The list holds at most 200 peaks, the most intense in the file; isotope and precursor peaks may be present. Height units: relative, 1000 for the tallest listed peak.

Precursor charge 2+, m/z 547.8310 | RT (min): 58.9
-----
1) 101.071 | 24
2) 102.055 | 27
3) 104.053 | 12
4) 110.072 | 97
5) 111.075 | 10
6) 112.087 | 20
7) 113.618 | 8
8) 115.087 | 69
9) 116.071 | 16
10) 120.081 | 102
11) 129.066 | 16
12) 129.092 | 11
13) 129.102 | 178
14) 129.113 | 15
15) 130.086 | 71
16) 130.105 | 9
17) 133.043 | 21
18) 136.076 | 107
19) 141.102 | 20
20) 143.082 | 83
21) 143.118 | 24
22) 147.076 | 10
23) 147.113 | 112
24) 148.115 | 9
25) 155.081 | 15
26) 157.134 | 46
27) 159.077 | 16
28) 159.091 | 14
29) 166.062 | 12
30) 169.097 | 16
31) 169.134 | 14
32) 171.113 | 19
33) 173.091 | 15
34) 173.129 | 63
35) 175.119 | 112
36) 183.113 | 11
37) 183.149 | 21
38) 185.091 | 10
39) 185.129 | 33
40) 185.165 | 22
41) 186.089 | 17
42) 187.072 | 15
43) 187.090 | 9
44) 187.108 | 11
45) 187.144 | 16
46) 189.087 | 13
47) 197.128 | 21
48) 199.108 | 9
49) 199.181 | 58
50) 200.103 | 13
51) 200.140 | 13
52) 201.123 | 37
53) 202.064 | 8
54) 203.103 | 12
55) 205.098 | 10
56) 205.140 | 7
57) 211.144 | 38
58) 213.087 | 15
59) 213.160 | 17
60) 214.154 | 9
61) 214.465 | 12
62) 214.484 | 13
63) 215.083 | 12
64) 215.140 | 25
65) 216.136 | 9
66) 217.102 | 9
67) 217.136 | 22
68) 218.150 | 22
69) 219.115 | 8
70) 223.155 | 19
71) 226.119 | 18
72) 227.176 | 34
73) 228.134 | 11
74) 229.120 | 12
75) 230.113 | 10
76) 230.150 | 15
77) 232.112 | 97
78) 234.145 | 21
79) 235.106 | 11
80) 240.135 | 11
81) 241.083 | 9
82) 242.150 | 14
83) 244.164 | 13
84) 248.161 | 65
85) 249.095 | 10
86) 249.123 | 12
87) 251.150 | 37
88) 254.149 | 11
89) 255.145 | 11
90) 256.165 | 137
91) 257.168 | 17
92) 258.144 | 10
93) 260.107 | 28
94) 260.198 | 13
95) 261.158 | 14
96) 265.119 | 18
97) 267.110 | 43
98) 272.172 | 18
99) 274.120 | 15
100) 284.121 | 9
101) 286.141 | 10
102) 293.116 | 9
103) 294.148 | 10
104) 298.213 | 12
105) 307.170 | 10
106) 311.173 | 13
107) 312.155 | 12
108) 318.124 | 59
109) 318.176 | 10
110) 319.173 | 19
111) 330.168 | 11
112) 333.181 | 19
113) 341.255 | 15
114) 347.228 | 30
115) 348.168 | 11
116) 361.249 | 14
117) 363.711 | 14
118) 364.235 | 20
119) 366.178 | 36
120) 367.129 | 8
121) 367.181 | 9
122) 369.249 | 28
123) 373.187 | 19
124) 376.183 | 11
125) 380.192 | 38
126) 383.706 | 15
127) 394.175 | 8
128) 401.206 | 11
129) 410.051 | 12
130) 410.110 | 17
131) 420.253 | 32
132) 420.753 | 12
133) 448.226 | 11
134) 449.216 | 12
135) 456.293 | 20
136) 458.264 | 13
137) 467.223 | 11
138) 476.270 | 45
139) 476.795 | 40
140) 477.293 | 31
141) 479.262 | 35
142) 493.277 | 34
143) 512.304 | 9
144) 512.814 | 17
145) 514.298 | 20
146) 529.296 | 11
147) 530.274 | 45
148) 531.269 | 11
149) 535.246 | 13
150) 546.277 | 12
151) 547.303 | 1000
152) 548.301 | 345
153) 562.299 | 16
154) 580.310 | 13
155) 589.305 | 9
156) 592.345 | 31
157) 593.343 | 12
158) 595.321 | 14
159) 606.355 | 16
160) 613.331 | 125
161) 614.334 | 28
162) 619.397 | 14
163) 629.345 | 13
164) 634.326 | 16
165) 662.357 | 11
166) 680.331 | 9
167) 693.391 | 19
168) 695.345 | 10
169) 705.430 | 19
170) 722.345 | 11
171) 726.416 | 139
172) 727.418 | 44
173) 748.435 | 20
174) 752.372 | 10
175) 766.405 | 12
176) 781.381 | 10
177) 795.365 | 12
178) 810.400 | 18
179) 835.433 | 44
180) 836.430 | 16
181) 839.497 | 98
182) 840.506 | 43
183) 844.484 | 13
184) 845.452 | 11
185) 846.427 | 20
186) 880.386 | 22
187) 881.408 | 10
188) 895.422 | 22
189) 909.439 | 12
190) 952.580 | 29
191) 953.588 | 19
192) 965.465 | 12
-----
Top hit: AALLLHEVTK (prob. 0.99)
Modified residues: none
Molecular formula: C50H87N13O14
Precursor error: -1.9 ppm
Intensity explained: 33%
Bond coverage: 8 of 9
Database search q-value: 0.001
Stretches of unproven order: none
Peaks accounted for: 102.055: imm. E | 110.072: imm. H | 111.075: imm. H iso1 | 115.087: a2 | 129.102: y1-H2O | 130.086: y1-NH3 | 130.105: y1-H2O iso1 | 143.082: b2 | 147.113: y1 | 148.115: y1 iso1 | 230.150: y2-H2O | 248.161: y2 | 256.165: b3 | 257.168: b3 iso1 | 298.213: internal-ALL | 307.170: y5^2+ | 312.155: internal-EVT-H2O | 330.168: internal-EVT | 341.255: a4 | 347.228: y3 | 348.168: internal-HEV-H2O | 363.711: y6^2+ | 364.235: internal-LLH | 366.178: internal-HEV | 367.181: internal-HEV iso1 | 369.249: b4 | 380.192: internal-LHE | 420.253: y7^2+ | 420.753: y7^2+ iso1 | 458.264: y4-H2O | 467.223: internal-HEVT | 476.270: y4 | 476.795: y8^2+ | 477.293: y8^2+ iso1 | 479.262: internal-LHEV | 493.277: internal-LLHE | 595.321: y5-H2O | 613.331: y5 | 614.334: y5 iso1 | 619.397: b6 | 726.416: y6 | 727.418: y6 iso1 | 748.435: b7 | 839.497: y7 | 840.506: y7 iso1 | 952.580: y8 | 953.588: y8 iso1

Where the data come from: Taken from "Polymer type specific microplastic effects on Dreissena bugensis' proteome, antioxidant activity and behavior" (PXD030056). The sample under study is from Dreissena rostriformis bugensis. Sample details: material: digestive gland. Digestion was done with trypsin. Instrument | Q Exactive HF-X.